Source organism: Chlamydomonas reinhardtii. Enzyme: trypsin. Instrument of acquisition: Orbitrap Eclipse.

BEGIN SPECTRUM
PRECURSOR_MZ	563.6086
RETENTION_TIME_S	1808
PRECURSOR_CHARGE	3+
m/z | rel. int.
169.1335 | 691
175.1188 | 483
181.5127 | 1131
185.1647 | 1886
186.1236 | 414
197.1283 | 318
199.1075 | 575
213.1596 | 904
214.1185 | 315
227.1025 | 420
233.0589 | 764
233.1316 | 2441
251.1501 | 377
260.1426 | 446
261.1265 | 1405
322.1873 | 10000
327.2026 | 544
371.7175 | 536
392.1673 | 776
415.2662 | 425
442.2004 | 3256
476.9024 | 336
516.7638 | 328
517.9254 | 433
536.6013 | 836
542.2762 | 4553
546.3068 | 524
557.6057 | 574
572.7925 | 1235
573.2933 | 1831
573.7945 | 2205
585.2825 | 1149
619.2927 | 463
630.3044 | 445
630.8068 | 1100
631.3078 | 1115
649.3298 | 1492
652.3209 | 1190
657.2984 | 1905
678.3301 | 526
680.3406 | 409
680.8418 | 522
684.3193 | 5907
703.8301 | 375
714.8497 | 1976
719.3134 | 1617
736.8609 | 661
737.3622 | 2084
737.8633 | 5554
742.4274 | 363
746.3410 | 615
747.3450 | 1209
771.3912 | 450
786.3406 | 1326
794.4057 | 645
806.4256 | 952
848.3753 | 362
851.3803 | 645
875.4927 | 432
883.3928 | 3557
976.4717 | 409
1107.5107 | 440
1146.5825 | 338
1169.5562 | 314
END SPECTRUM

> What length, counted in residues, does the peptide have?
Number of residues: 14.

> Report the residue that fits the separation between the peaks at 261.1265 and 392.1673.
A difference of 131.0408 is observed; it matches methionine (M), residue mass 131.0405.

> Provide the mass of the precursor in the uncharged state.
1687.804 Da, where the mass equals 3 times (m/z − 1.00728).

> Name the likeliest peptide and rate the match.
1. M(+15.99)LMKGTKPEGYDFR (almost certain)

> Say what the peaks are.
y1+ 175.12, KG internal 186.12, b2-CH4SO+ 197.13, PE-CO internal 199.11, PE internal 227.10, a2+ 233.13, MK internal 260.14, b2+ 261.13, y2+ 322.19, TKP internal 327.20, b3+ 392.17, KGTK internal 415.27, y7++ 442.20, y12+++ 476.90, b9++ 516.76, prec-CH4SO+++ 542.28, prec-H2O+++ 557.61, y10++ 585.28, y11++ 649.33, y5+ 657.30, b6+ 678.33, b12++ 684.32, y12++ 714.85, b7-CH4SO+ 742.43, y13++ 771.39, y6+ 786.34, b7+ 806.43, y7+ 883.39, y10+ 1169.56